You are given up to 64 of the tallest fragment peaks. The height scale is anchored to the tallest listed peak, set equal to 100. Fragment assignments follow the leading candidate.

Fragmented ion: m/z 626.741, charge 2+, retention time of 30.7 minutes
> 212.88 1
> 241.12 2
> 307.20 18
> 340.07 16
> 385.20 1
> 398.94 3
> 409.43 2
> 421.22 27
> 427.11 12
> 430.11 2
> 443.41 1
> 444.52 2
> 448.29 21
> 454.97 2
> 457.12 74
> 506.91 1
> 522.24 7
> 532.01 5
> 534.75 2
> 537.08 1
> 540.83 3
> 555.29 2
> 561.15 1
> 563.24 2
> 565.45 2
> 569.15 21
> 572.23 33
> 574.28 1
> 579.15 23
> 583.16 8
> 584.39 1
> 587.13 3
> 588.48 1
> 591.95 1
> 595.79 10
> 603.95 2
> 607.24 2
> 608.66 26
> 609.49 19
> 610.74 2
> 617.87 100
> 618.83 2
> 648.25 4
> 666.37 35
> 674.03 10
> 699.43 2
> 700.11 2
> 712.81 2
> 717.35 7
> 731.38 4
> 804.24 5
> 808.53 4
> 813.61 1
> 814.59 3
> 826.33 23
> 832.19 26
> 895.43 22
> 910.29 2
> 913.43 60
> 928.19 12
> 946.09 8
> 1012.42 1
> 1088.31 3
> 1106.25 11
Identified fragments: {"b2+": 241.12, "y2+": 307.20, "b3+": 340.07, "y3+": 421.22, "b4+": 427.11, "y8-H2O++": 448.29, "y8++": 457.12, "y4+": 522.24, "y10++": 555.29, "b5-H2O+": 569.15, "y5+": 579.15, "b5+": 587.13, "p-H2O++": 617.87, "y6-H2O+": 648.25, "y6+": 666.37, "b6+": 674.03, "b7+": 731.38, "a8+": 804.24, "y7+": 826.33, "b8+": 832.19, "y8-H2O+": 895.43, "y8+": 913.43, "b9-H2O+": 928.19, "b9+": 946.09, "b10-H2O+": 1088.31, "b10+": 1106.25}
Suggested sequence: C[+39.9949]PVSC[+57.0215]SGTNC[+57.0215]K - probable, 90%
PTMs: cyclised carbamidomethylation on C1, carbamidomethylation on C5 and carbamidomethylation on C10 | Monoisotopic mass: 1251.4682 Da | Cleavages seen: 10 of 10 | Observed mass: 1251.467 Da

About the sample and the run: The sample was obtained from Nephila pilipes. Conditions of this sample: material: dragline silk. The proteins had been digested by trypsin. The experiment used LTQ Orbitrap as its mass spectrometer. Fragments were measured at unit resolution, so match them within 0.5 m/z.